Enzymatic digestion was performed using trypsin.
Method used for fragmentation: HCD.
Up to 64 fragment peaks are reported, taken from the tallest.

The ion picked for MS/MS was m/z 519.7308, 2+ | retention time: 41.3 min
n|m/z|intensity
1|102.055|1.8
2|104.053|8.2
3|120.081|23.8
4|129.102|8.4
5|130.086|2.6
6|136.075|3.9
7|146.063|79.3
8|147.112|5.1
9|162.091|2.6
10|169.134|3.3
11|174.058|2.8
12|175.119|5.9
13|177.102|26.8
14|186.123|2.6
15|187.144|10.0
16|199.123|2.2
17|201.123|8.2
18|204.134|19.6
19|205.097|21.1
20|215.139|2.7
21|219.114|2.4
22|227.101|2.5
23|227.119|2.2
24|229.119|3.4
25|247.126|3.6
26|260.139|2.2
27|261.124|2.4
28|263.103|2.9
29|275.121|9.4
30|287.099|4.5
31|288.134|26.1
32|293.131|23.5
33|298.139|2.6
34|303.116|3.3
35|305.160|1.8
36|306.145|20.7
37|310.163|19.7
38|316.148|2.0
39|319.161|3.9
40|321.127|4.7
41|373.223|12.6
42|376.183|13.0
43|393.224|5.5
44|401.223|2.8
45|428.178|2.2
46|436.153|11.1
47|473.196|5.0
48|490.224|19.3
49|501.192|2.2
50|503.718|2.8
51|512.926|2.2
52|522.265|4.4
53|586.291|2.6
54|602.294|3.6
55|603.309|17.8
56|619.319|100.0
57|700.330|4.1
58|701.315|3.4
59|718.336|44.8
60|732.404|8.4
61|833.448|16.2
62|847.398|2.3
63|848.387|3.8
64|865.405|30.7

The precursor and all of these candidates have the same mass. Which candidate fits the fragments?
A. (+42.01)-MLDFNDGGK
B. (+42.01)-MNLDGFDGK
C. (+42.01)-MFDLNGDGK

It's C: (+42.01)-MFDLNGDGK. Number of matched b and y ions: 6 for A, 6 for B and 11 for C.

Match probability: 0.99
Labelled peaks: 104.053 = M immonium; 120.081 = F immonium; 129.102 = y1-H2O+; 130.086 = y1-NH3+; 146.063 = a1+; 147.112 = y1+; 174.058 = b1+; 186.123 = y2-H2O+; 201.123 = int DL-CO; 204.134 = y2+; 229.119 = int DL; 263.103 = int FD; 287.099 = int NGD; 293.131 = a2+; 303.116 = b2-H2O+; 319.161 = y3+; 321.127 = b2+; 376.183 = y4+; 436.153 = b3+; 473.196 = y5-NH3+; 490.224 = y5+; 603.309 = y6+; 700.330 = y7-H2O+; 701.315 = y7-NH3+; 718.336 = y7+; 847.398 = y8-H2O+; 865.405 = y8+